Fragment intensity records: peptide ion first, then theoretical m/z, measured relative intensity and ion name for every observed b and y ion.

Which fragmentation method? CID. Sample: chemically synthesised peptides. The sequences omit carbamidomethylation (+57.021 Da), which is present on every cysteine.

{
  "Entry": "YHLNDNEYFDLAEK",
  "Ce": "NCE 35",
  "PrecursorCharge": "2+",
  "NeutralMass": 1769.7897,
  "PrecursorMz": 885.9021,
  "ms2": [[276.155,41,"y2"],[301.130,481,"b2"],[347.193,91,"y3"],[414.214,346,"b3"],[443.688,6,"b7^2"],[460.277,212,"y4"],[528.257,64,"b4"],[575.304,133,"y5"],[622.278,1,"y10^2"],[643.283,214,"b5"],[712.810,22,"b11^2"],[722.372,157,"y6"],[748.328,10,"b12^2"],[757.326,70,"b6"],[804.370,263,"y13^2"],[812.849,19,"b13^2"],[886.369,3,"b7"],[1014.478,99,"y8"],[1049.432,107,"b8"],[1128.521,363,"y9"],[1196.501,111,"b9"],[1243.548,186,"y10"],[1311.528,295,"b10"],[1357.591,736,"y11"],[1424.612,134,"b11"],[1470.675,999,"y12"],[1495.649,126,"b12"],[1607.734,23,"y13"],[1624.691,95,"b13"]]
}

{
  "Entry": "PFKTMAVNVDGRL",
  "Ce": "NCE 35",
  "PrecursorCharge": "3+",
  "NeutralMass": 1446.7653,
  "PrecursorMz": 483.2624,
  "ms2": [[173.116,24,"y3^2"],[187.115,17,"b3^2"],[245.128,44,"b2"],[280.164,30,"y5^2"],[288.203,22,"y2"],[303.159,22,"b5^2"],[337.185,70,"y6^2"],[338.678,40,"b6^2"],[345.224,264,"y3"],[373.223,63,"b3"],[386.719,63,"y7^2"],[388.212,207,"b7^2"],[422.238,103,"y8^2"],[445.234,525,"b8^2"],[460.251,999,"y4"],[474.271,625,"b4"],[494.768,32,"b9^2"],[538.282,38,"y10^2"],[552.281,131,"b10^2"],[559.320,293,"y5"],[580.792,28,"b11^2"],[602.329,475,"y11^2"],[605.312,47,"b5"],[658.843,559,"b12^2"],[673.363,373,"y6"],[675.864,356,"y12^2"],[676.349,356,"b6"],[772.431,16,"y7"],[775.417,134,"b7"],[843.468,18,"y8"],[889.460,63,"b8"],[988.528,6,"b9"],[1075.556,10,"y10"]]
}

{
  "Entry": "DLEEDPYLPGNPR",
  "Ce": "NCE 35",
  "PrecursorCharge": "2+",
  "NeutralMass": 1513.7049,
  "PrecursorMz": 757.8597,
  "ms2": [[229.118,7,"b2"],[272.172,40,"y2"],[327.190,1,"y6^2"],[358.161,26,"b3"],[386.215,5,"y3"],[443.236,13,"y4"],[457.248,2,"y8^2"],[487.203,26,"b4"],[514.762,3,"y9^2"],[540.289,999,"y5"],[579.283,5,"y10^2"],[602.230,119,"b5"],[643.804,28,"y11^2"],[653.373,70,"y6"],[699.283,8,"b6"],[700.346,4,"y12^2"],[816.436,10,"y7"],[862.346,57,"b7"],[913.489,226,"y8"],[975.431,896,"b8"],[1028.516,65,"y9"],[1072.483,10,"b9"],[1129.505,6,"b10"],[1157.559,33,"y10"],[1243.548,68,"b11"],[1286.601,5,"y11"],[1340.600,1,"b12"]]
}

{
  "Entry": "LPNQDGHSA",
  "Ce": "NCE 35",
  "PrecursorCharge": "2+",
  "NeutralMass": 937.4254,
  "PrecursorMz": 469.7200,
  "ms2": [[177.087,55,"y2"],[211.144,47,"b2"],[307.630,8,"y6^2"],[314.146,9,"y3"],[325.187,25,"b3"],[364.652,107,"y7^2"],[371.167,78,"y4"],[381.680,162,"b7^2"],[413.178,999,"y8^2"],[425.196,269,"b8^2"],[453.246,50,"b4"],[486.194,70,"y5"],[568.273,105,"b5"],[614.253,38,"y6"],[625.294,16,"b6"],[728.296,169,"y7"],[762.353,101,"b7"],[825.349,58,"y8"],[849.385,1,"b8"]]
}

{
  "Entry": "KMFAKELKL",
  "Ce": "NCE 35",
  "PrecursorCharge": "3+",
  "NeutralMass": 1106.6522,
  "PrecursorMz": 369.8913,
  "ms2": [[130.575,1,"b2^2"],[130.602,1,"y2^2"],[132.102,154,"y1"],[187.144,2,"y3^2"],[204.109,1,"b3^2"],[251.665,59,"y4^2"],[260.143,99,"b2"],[260.197,99,"y2"],[303.675,52,"b5^2"],[315.713,56,"y5^2"],[351.231,51,"y6^2"],[373.281,43,"y3"],[407.211,24,"b3"],[424.739,325,"b7^2"],[424.766,325,"y7^2"],[478.248,104,"b4"],[488.786,953,"b8^2"],[490.286,999,"y8^2"],[502.324,210,"y4"],[606.343,107,"b5"],[630.419,8,"y5"],[701.456,31,"y6"],[735.386,20,"b6"],[848.470,50,"b7"],[848.524,50,"y7"]]
}

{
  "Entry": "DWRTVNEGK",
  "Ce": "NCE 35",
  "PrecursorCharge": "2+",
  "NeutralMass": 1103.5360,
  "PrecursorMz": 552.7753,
  "ms2": [[204.134,45,"y2"],[224.114,1,"y4^2"],[273.648,1,"y5^2"],[280.135,1,"b4^2"],[302.114,4,"b2"],[324.172,1,"y6^2"],[329.669,1,"b5^2"],[333.177,6,"y3"],[386.690,3,"b6^2"],[402.222,7,"y7^2"],[447.220,11,"y4"],[451.212,3,"b7^2"],[458.215,11,"b3"],[479.723,4,"b8^2"],[495.262,999,"y8^2"],[546.288,8,"y5"],[559.262,2,"b4"],[647.336,18,"y6"],[658.331,19,"b5"],[772.374,19,"b6"],[803.437,8,"y7"],[901.416,96,"b7"],[958.438,39,"b8"]]
}

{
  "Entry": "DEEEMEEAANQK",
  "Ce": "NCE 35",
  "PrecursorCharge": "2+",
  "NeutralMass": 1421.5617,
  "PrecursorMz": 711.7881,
  "ms2": [[245.077,118,"b2"],[275.171,70,"y2"],[330.669,9,"y6^2"],[374.119,174,"b3"],[389.214,944,"y3"],[395.190,33,"y7^2"],[460.251,524,"y4"],[503.162,267,"b4"],[525.232,98,"y9^2"],[531.289,428,"y5"],[589.753,231,"y10^2"],[634.202,309,"b5"],[654.275,81,"y11^2"],[660.331,443,"y6"],[763.245,221,"b6"],[789.374,463,"y7"],[892.288,293,"b7"],[920.414,358,"y8"],[963.325,348,"b8"],[1034.362,999,"b9"],[1049.457,231,"y9"],[1148.405,217,"b10"],[1178.499,111,"y10"],[1276.463,137,"b11"]]
}

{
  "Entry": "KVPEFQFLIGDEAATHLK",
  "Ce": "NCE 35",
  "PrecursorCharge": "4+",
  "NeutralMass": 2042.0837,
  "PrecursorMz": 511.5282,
  "ms2": [[147.113,3,"y1"],[166.773,1,"y4^3"],[190.452,3,"y5^3"],[199.132,24,"y3^2"],[214.131,4,"y6^3"],[227.637,38,"b4^2"],[228.171,40,"b2"],[257.145,6,"y7^3"],[260.197,9,"y2"],[285.174,8,"y5^2"],[301.171,22,"b5^2"],[320.692,6,"y6^2"],[325.223,11,"b3"],[352.189,43,"y10^3"],[365.200,420,"b6^2"],[385.214,40,"y7^2"],[389.884,91,"y11^3"],[397.256,35,"y3"],[438.734,351,"b7^2"],[438.907,351,"y12^3"],[442.727,31,"y8^2"],[454.266,130,"b4"],[471.238,374,"y9^2"],[481.593,114,"y13^3"],[495.276,359,"b8^2"],[498.303,80,"y4"],[527.780,509,"y10^2"],[530.616,41,"y14^3"],[551.818,162,"b9^2"],[569.341,17,"y5"],[580.329,12,"b10^2"],[584.322,391,"y11^2"],[595.305,34,"b16^3"],[601.334,90,"b5"],[605.981,130,"y16^3"],[640.378,19,"y6"],[657.856,999,"y12^2"],[702.364,18,"b12^2"],[721.886,82,"y13^2"],[729.393,77,"b6"],[769.420,7,"y7"],[773.401,4,"b14^2"],[795.420,8,"y14^2"],[876.461,39,"b7"],[892.454,8,"b16^2"],[908.467,5,"y16^2"],[989.545,15,"b8"],[1102.630,1,"b9"],[1159.651,2,"b10"]]
}

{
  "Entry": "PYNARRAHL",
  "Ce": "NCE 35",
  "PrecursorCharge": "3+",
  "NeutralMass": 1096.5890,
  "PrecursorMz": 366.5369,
  "ms2": [[132.102,19,"y1"],[261.123,20,"b2"],[269.161,7,"y2"],[301.656,4,"b5^2"],[326.704,4,"y5^2"],[340.198,10,"y3"],[362.222,1,"y6^2"],[375.166,6,"b3"],[379.706,16,"b6^2"],[415.225,14,"b7^2"],[419.244,296,"y7^2"],[446.203,1,"b4"],[483.754,339,"b8^2"],[496.299,3,"y4"],[500.775,999,"y8^2"],[602.305,1,"b5"],[829.443,1,"b7"]]
}

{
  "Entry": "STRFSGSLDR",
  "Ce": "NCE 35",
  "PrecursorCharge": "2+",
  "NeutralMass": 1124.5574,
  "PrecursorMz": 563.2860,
  "ms2": [[175.119,260,"y1"],[189.087,23,"b2"],[274.145,5,"y5^2"],[290.146,21,"y2"],[290.148,21,"b5^2"],[345.188,99,"b3"],[362.175,4,"b7^2"],[391.196,3,"y7^2"],[403.230,22,"y3"],[418.717,8,"b8^2"],[469.246,69,"y8^2"],[476.230,14,"b9^2"],[490.262,36,"y4"],[492.257,27,"b4"],[519.770,23,"y9^2"],[547.283,149,"y5"],[579.289,32,"b5"],[634.315,242,"y6"],[636.310,42,"b6"],[723.342,80,"b7"],[781.384,451,"y7"],[836.426,138,"b8"],[937.485,1,"y8"],[951.453,999,"b9"]]
}

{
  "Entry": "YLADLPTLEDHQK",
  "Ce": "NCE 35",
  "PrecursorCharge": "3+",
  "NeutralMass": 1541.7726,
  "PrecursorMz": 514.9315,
  "ms2": [[147.113,1,"y1"],[206.619,1,"y3^2"],[264.132,1,"y4^2"],[275.171,3,"y2"],[277.155,91,"b2"],[328.654,1,"y5^2"],[348.192,8,"b3"],[385.196,3,"y6^2"],[412.230,3,"y3"],[463.219,4,"b4"],[484.246,29,"y8^2"],[527.257,3,"y4"],[540.788,71,"y9^2"],[576.303,3,"b5"],[598.301,33,"y10^2"],[633.820,999,"y11^2"],[656.300,6,"y5"],[673.356,1,"b6"],[690.362,68,"y12^2"],[698.841,1,"b12^2"],[769.384,2,"y6"],[774.403,1,"b7"],[870.432,2,"y7"],[887.487,1,"b8"],[967.484,7,"y8"],[1016.530,1,"b9"],[1131.557,1,"b10"],[1195.595,1,"y10"]]
}

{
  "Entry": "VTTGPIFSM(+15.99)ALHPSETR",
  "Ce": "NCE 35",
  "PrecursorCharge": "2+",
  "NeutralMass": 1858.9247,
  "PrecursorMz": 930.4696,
  "ms2": [[276.167,38,"y2"],[359.193,7,"b4"],[405.209,13,"y3"],[456.245,6,"b5"],[492.241,28,"y4"],[529.258,6,"y9^2"],[569.329,15,"b6"],[589.294,999,"y5"],[636.326,5,"b12^2"],[646.309,12,"y11^2"],[684.853,3,"b13^2"],[716.398,18,"b7"],[726.353,497,"y6"],[728.369,9,"b14^2"],[751.377,119,"y13^2"],[779.888,171,"y14^2"],[803.430,12,"b8"],[830.412,285,"y15^2"],[839.437,99,"y7"],[843.414,1,"b16^2"],[880.935,92,"y16^2"],[910.474,88,"y8"],[950.465,7,"b9"],[1021.502,19,"b10"],[1057.510,56,"y9"],[1134.586,85,"b11"],[1144.542,196,"y10"],[1271.645,713,"b12"],[1291.610,168,"y11"],[1368.698,14,"b13"],[1404.694,9,"y12"],[1455.730,19,"b14"],[1501.747,35,"y13"],[1558.768,17,"y14"],[1584.773,59,"b15"],[1659.816,12,"y15"],[1685.820,17,"b16"]]
}

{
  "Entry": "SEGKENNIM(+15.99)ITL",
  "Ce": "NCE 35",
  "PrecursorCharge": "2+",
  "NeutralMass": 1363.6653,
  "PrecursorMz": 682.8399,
  "ms2": [[217.082,23,"b2"],[233.150,287,"y2"],[274.103,10,"b3"],[323.146,1,"b6^2"],[346.234,95,"y3"],[380.167,4,"b7^2"],[402.198,61,"b4"],[436.709,15,"b8^2"],[493.269,386,"y4"],[510.227,182,"b9^2"],[531.241,48,"b5"],[546.292,7,"y9^2"],[566.769,320,"b10^2"],[574.803,72,"y10^2"],[606.353,89,"y5"],[617.293,999,"b11^2"],[639.324,30,"y11^2"],[645.284,103,"b6"],[720.396,34,"y6"],[759.327,127,"b7"],[834.439,33,"y7"],[872.411,551,"b8"],[963.482,32,"y8"],[1019.446,341,"b9"],[1091.577,11,"y9"],[1132.530,504,"b10"],[1148.598,79,"y10"],[1233.578,4,"b11"]]
}